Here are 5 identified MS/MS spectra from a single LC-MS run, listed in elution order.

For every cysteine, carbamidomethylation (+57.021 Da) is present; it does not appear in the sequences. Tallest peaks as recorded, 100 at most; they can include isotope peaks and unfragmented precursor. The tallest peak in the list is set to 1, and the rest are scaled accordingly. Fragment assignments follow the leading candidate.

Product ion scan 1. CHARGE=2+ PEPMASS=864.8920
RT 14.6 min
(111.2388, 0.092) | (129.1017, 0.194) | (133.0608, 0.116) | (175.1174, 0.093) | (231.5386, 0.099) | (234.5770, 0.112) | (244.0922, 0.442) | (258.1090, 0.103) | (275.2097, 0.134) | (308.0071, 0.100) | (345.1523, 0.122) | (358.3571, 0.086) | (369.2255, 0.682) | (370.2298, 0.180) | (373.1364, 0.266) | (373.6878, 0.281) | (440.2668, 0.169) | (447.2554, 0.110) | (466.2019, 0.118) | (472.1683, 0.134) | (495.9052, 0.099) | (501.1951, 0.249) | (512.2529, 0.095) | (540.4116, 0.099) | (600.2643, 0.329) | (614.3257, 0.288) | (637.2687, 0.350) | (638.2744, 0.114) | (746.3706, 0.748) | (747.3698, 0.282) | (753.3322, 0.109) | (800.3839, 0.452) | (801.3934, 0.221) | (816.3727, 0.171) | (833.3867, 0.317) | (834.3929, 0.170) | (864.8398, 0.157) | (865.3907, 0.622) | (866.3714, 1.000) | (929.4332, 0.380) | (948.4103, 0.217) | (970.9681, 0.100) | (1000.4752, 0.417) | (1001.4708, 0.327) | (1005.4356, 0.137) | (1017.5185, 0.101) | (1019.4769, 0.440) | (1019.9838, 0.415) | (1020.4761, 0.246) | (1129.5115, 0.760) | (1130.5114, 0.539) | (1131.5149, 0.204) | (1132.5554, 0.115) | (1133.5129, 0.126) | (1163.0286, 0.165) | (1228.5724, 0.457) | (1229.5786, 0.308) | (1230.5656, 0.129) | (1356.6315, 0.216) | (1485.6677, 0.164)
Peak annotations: {"175.1174": "y1", "244.0922": "b2", "258.1090": "int QE", "369.2255": "y3", "370.2298": "y3+i", "373.1364": "b3", "440.2668": "y4", "501.1951": "b4", "600.2643": "b5", "614.3257": "y6", "800.3839": "y8", "801.3934": "y8+i", "929.4332": "y9", "1000.4752": "y10", "1001.4708": "y10+i", "1129.5115": "y11", "1130.5114": "y11+i", "1131.5149": "y11+2i", "1228.5724": "y12", "1229.5786": "y12+i", "1356.6315": "y13", "1485.6677": "y14"}
Leading candidate: DQEQVEAEGESSAPPR
How sure: 99%
Alternatives: nothing close

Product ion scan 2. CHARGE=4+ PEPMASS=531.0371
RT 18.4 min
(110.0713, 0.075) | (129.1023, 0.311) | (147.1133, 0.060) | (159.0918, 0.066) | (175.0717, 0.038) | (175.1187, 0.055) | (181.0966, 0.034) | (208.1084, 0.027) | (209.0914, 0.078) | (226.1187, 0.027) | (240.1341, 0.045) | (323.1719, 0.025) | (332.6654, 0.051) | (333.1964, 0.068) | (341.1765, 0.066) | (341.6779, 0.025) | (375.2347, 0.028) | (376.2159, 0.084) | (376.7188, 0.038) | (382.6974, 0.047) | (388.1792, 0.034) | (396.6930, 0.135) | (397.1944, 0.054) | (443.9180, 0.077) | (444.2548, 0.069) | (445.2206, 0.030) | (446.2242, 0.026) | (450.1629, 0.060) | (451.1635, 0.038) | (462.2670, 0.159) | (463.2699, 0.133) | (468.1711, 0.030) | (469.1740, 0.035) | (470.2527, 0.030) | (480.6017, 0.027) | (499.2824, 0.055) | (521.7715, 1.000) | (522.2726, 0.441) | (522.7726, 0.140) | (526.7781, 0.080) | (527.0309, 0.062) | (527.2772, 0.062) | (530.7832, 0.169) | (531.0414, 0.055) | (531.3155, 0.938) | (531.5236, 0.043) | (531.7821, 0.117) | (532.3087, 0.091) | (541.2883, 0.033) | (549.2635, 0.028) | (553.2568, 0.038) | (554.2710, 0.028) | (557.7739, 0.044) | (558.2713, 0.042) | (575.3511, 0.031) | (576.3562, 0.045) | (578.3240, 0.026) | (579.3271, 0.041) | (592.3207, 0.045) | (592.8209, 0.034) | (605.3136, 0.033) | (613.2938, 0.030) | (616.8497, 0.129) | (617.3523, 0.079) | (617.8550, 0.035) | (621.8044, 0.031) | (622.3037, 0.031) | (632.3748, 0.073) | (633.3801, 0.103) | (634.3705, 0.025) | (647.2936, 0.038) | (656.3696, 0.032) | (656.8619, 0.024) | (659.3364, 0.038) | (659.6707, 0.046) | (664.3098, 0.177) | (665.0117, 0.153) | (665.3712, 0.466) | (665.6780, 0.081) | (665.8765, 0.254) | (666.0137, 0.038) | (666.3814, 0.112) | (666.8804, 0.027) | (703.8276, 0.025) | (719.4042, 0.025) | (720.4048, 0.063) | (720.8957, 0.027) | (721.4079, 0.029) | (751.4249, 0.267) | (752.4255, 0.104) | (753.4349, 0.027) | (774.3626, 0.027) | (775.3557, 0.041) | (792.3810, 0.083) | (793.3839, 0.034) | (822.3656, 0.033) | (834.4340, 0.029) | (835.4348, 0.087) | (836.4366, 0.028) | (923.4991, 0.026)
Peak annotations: {"110.0713": "immonium H", "129.1023": "y1-18", "147.1133": "y1", "159.0918": "immonium W", "323.1719": "int QPP", "332.6654": "b5^2", "333.1964": "y2", "376.2159": "y6^2", "376.7188": "y6^2+i", "388.1792": "b6-17^2", "396.6930": "b6^2", "397.1944": "b6^2+i", "443.9180": "y11^3", "444.2548": "y11^3+i", "445.2206": "b7^2", "470.2527": "y3", "526.7781": "precursor-17^4", "527.0309": "precursor-17^4+i", "527.2772": "precursor-17^4+2i", "541.2883": "y4", "549.2635": "b9-17^2", "557.7739": "b9^2", "558.2713": "b9^2+i", "579.3271": "int PPQQK", "613.2938": "b10-17^2", "616.8497": "y10^2", "617.3523": "y10^2+i", "617.8550": "y10^2+2i", "621.8044": "b10^2", "622.3037": "b10^2+i", "647.2936": "b5-17", "656.8619": "y11-17^2", "664.3098": "b5", "665.0117": "y16^3", "665.3712": "y11^2", "665.8765": "y11^2+i", "666.3814": "y11^2+2i", "666.8804": "y11^2+3i", "720.8957": "y12-17^2", "751.4249": "y6", "752.4255": "y6+i", "753.4349": "y6+2i", "774.3626": "b6-18", "775.3557": "b6-17", "792.3810": "b6", "793.3839": "b6+i"}
Leading candidate: KPWDHQPPQQKPLAHWK
How sure: 99%
Alternatives: nothing close
Likely interfering peptide: QPDSGISSIR (2+), giving y1 175.1187, b2 226.1187, y3 375.2347, y4 462.2670, y5 575.3511, y6 632.3748, y7 719.4042, y8 834.4340

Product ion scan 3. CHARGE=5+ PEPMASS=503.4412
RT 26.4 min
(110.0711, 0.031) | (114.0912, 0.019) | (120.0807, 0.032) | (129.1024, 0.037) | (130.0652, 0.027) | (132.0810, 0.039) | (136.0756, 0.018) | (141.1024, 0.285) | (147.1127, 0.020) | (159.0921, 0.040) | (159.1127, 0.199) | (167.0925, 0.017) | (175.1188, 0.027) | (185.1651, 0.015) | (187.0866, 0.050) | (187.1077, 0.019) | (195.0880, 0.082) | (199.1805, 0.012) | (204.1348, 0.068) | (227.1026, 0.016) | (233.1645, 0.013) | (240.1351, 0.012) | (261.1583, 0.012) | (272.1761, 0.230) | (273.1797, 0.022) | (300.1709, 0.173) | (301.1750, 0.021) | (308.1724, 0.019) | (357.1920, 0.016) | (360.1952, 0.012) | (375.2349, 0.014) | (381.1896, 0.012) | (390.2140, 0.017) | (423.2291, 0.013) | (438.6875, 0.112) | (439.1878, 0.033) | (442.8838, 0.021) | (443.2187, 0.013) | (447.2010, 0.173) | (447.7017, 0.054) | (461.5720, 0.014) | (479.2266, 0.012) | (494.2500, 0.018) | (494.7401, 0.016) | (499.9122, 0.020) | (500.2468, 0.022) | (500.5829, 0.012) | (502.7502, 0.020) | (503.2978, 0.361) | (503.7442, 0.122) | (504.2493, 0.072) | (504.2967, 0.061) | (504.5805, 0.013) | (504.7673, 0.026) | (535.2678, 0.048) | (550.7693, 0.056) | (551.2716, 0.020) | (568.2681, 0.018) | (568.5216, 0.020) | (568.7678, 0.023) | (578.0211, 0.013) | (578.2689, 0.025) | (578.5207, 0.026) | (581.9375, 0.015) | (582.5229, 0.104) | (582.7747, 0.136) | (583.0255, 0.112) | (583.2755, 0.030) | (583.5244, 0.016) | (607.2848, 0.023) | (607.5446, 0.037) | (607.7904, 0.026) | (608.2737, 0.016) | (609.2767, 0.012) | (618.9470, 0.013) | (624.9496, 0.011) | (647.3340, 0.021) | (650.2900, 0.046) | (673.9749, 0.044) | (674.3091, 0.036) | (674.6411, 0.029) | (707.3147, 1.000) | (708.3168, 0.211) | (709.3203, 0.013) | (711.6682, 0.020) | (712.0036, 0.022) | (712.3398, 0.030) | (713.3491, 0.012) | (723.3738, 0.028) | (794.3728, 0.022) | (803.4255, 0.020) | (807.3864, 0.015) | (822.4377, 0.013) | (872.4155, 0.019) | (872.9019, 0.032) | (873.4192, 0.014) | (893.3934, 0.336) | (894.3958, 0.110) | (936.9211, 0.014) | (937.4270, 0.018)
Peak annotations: {"110.0711": "immonium H", "120.0807": "immonium F", "129.1024": "y1-18", "147.1127": "y1", "159.1127": "a2", "187.1077": "b2", "381.1896": "b4", "461.5720": "y11^3", "499.9122": "y12^3", "500.2468": "y12^3+i", "500.5829": "y12^3+2i", "581.9375": "y14^3", "624.9496": "y15^3", "673.9749": "y16^3", "674.3091": "y16^3+i", "674.6411": "y16^3+2i", "711.6682": "y17^3", "712.0036": "y17^3+i", "712.3398": "y17^3+2i", "803.4255": "y6", "936.9211": "y15^2", "937.4270": "y15^2+i"}
Leading candidate: SVGHIFEMDDHDAQKEEEIRK
How sure: 90%
Alternatives: nothing close
Likely interfering peptide: IWGDCTVR (2+), giving y1 175.1188, b2 300.1709, b3 357.1920, y3 375.2349, y4 535.2678, y5 650.2900, y6 707.3147, y7 893.3934

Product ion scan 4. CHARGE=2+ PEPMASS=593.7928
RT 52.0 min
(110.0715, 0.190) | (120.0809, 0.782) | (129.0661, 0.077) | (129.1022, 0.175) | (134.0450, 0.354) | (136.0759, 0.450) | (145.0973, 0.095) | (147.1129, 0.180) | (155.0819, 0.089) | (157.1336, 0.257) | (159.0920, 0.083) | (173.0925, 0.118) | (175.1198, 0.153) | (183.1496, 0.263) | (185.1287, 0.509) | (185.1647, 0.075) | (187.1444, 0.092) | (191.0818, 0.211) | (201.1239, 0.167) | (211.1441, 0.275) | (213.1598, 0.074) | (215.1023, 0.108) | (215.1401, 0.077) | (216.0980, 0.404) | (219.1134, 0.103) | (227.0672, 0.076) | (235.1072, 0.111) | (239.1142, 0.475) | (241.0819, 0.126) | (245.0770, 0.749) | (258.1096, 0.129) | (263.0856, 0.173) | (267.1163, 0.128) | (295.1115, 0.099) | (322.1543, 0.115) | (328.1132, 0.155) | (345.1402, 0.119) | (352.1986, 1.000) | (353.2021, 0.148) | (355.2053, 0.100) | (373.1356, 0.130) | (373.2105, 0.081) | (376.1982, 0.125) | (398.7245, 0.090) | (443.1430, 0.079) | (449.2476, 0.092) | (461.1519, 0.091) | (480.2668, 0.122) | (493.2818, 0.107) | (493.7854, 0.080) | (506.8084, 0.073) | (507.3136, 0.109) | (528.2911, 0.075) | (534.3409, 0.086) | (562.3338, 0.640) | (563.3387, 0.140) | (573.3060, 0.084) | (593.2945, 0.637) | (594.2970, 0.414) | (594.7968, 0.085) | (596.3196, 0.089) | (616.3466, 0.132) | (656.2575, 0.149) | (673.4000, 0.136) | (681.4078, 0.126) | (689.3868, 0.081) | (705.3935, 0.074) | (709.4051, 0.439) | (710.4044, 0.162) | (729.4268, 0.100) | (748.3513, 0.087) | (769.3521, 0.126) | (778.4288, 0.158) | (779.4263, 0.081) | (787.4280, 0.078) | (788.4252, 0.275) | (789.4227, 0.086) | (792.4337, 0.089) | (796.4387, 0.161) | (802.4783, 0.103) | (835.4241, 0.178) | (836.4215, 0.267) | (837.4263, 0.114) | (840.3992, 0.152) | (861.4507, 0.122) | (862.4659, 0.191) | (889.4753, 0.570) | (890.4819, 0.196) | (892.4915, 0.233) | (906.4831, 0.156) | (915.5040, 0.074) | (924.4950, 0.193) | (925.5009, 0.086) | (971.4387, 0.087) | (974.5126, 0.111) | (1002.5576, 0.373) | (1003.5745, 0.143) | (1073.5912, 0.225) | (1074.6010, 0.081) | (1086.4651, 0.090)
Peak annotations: {"110.0715": "immonium H", "120.0809": "immonium F", "134.0450": "y1", "239.1142": "b2", "245.0770": "y2-18", "263.0856": "y2", "345.1402": "int SQE", "352.1986": "b3", "353.2021": "b3+i", "355.2053": "b6^2", "373.1356": "y3-18", "398.7245": "b7^2", "449.2476": "b4", "461.1519": "y4-17", "534.3409": "a5", "562.3338": "b5", "563.3387": "b5+i", "573.3060": "int PIFSQ", "681.4078": "a6", "709.4051": "b6", "710.4044": "b6+i", "778.4288": "b7-18", "779.4263": "b7-18+i", "796.4387": "b7", "906.4831": "b8-18", "924.4950": "b8", "925.5009": "b8+i"}
Leading candidate: THLPIFSQED
How sure: 99%
Alternatives: nothing close
Likely interfering peptide: IALTDNSLIAR (2+), giving y1 175.1198, b2 185.1287, y6 673.4000, y7 788.4252, y8 889.4753, y9 1002.5576, y10 1073.5912

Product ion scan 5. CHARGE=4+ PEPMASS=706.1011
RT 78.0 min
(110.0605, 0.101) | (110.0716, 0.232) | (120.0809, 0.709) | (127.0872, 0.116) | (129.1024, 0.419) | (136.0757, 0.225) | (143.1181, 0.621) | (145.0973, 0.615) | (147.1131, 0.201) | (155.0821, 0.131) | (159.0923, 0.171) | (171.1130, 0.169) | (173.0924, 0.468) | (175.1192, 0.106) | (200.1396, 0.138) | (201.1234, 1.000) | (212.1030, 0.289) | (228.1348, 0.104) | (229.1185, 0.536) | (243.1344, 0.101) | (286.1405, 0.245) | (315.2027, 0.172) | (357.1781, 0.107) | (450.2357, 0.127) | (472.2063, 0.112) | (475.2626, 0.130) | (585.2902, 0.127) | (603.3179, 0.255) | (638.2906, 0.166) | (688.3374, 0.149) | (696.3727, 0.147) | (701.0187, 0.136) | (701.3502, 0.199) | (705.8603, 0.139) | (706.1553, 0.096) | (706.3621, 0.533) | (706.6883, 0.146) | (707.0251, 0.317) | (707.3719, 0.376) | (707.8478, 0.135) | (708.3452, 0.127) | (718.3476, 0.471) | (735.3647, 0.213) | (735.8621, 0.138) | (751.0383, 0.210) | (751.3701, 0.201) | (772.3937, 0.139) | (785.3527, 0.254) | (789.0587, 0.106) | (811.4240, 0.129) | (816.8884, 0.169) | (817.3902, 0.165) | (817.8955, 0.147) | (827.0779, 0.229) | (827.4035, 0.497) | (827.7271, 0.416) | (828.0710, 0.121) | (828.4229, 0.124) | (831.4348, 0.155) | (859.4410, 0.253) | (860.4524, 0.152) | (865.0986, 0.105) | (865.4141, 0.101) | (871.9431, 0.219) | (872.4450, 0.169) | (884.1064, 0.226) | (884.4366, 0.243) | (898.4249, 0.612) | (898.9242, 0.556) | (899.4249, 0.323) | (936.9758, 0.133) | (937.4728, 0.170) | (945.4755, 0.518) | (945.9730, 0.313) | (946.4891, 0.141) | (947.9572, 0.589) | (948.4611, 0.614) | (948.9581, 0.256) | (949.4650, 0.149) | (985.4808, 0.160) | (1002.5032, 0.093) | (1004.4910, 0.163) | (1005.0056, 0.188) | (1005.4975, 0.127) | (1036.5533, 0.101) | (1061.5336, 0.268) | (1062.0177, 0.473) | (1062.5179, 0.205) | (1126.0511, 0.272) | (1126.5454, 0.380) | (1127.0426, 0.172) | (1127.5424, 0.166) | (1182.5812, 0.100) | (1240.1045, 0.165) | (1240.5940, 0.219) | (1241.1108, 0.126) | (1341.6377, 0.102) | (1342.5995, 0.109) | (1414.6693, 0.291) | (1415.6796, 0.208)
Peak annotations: {"110.0716": "immonium H", "120.0809": "immonium F", "129.1024": "y1-18", "136.0757": "immonium Y", "143.1181": "int GI-28", "145.0973": "a2", "147.1131": "y1", "155.0821": "b2-18", "171.1130": "int GI", "173.0924": "b2", "200.1396": "y2-18", "201.1234": "y2-17", "212.1030": "b3-18", "228.1348": "int NI", "229.1185": "int ID", "243.1344": "int LE", "286.1405": "int GID", "357.1781": "int LEN", "450.2357": "y4", "472.2063": "int DLEN", "688.3374": "y23^4", "696.3727": "y6", "735.3647": "y12^2", "735.8621": "y12^2+i", "751.0383": "y18^3", "751.3701": "y18^3+i", "816.8884": "y13^2", "817.3902": "y13^2+i", "817.8955": "y13^2+2i", "827.0779": "y20^3", "859.4410": "y7", "898.4249": "y14^2", "898.9242": "y14^2+i", "899.4249": "y14^2+2i", "947.9572": "y15^2", "948.4611": "y15^2+i", "948.9581": "y15^2+2i", "949.4650": "y15^2+3i", "1004.4910": "y16^2", "1061.5336": "y17^2", "1126.0511": "y18^2", "1126.5454": "y18^2+i", "1127.0426": "y18^2+2i", "1127.5424": "y18^2+3i", "1182.5812": "y19^2", "1240.1045": "y20^2", "1341.6377": "y11"}
Leading candidate: ATGIDLENIVYYKDETHYFVMTAK
How sure: 99%
Alternatives: nothing close

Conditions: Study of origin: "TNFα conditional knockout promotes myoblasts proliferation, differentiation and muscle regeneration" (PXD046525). Organism(s): Mus musculus. Experimental condition: material: primary myoblasts; genotype: floxed control (Tnf flox); time: 2 days differentiation; extract: cytoplasmic protein fraction. Digestion enzyme: trypsin. MS instrument: Orbitrap Exploris 480 | fragmentation: HCD.